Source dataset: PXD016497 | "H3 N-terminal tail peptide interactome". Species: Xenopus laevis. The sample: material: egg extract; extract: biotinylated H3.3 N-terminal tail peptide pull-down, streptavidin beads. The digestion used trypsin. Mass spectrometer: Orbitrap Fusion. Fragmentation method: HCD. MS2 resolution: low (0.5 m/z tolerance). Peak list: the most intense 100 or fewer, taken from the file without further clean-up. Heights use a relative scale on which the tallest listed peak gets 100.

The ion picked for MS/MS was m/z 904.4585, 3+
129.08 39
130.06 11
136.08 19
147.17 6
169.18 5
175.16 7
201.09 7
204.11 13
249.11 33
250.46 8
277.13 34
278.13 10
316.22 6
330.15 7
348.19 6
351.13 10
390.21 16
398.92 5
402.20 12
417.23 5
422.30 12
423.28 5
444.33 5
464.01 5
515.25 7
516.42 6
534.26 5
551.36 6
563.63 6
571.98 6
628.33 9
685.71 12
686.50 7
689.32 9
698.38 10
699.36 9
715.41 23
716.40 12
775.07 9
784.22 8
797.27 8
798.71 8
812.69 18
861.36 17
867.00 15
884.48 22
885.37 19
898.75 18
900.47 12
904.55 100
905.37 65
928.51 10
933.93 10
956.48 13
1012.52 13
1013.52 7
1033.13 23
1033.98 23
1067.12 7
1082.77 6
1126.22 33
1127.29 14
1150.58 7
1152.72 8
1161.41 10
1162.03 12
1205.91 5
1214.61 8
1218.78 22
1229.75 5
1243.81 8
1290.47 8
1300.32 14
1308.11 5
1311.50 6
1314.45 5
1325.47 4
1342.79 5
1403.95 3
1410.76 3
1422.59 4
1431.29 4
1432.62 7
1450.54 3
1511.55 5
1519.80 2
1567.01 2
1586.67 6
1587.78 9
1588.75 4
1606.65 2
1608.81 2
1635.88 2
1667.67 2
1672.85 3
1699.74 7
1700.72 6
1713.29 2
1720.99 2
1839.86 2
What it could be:
1) IYIASVHQDLSDEDIKSVFEAFGK [very high, 99%]
Chemical formula: C123H187N29O40
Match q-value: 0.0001
Precursor neutral mass: 2710.354 Da
Order not fixed by the main ion series: H7-Q8, D9-D12, E13-D14
Fragment matches:
y1: 147.17
y2: 204.11
y3: 351.13
y4: 422.30
y5: 551.36
y6: 698.38
y7: 797.27
y8: 884.48
y9: 1012.52
y12 2+: 685.71
y16 2+: 900.47
y18 2+: 1033.13
y18 3+: 689.32
y19 2+: 1082.77
y20 2+: 1126.22
y21 2+: 1162.03
y21 3+: 775.07
y22 3+: 812.69
y23 3+: 867.00
b2: 277.13
b3: 390.21
b12: 1342.79
b14: 1586.67
b15: 1699.74
y1-H2O: 129.08
y5-NH3: 534.26
y15-NH3: 1667.67
y21-H2O 2+: 1152.72
a2: 249.11
precursor-H2O 3+: 898.75
imm(Y): 136.08
y4 iso1: 423.28
y9 iso1: 1013.52
b15 iso1: 1700.72